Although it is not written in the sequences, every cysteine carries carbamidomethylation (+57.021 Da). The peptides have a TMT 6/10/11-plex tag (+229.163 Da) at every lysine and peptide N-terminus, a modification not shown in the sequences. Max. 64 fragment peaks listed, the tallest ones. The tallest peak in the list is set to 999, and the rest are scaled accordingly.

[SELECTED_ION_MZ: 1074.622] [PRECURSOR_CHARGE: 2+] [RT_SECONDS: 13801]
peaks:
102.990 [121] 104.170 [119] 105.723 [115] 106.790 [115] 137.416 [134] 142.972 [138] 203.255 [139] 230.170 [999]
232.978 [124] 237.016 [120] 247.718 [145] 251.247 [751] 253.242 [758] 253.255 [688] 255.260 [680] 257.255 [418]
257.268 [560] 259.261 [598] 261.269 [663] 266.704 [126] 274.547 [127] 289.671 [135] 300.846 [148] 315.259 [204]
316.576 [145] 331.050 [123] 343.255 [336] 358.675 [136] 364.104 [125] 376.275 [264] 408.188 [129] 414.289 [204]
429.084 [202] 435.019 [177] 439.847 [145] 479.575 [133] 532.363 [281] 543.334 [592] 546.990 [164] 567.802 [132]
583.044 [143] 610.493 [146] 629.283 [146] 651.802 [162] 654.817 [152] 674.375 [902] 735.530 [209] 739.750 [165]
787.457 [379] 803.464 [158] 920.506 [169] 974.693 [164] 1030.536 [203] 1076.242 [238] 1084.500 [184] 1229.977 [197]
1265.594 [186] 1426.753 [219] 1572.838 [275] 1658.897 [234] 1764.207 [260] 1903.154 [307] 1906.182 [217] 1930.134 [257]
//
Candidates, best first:
1. LAEMINELSTALTGVK, 0.99
Modified residues: only the fixed ones
Elemental formula: C89[13C]8H168N20[15N]2O29S
Intensity explained: 26%
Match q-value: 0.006
Source protein: p24 family protein beta-1 (MGAL_10B033489, A0A8B6CIC8)
Location: 134-149
Species: Mytilus galloprovincialis
Measured neutral mass: 2147.229 Da
Residues whose order the peaks leave open: N6-E7, L8-T13, G14-V15
Assignments: 230.170 (cleaved tag); 674.375 (b4); 543.334 (b3); 787.457 (b5); 343.255 (b1); 532.363 (y3); 376.275 (y1); 315.259 (a1); 414.289 (b2); 1030.536 (b7); 803.464 (y13++)

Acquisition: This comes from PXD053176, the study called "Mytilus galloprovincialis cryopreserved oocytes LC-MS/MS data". Species sampled: Mytilus galloprovincialis. Conditions of this sample: material: oocytes; multiplexed conditions: seawater control, DMSO 1.5 M, ethylene glycol 1.5 M, each cryoprotectant with flash freezing or monitored slow freezing; fraction: 8. The proteins had been digested by trypsin. MS/MS acquired on LTQ Orbitrap Elite.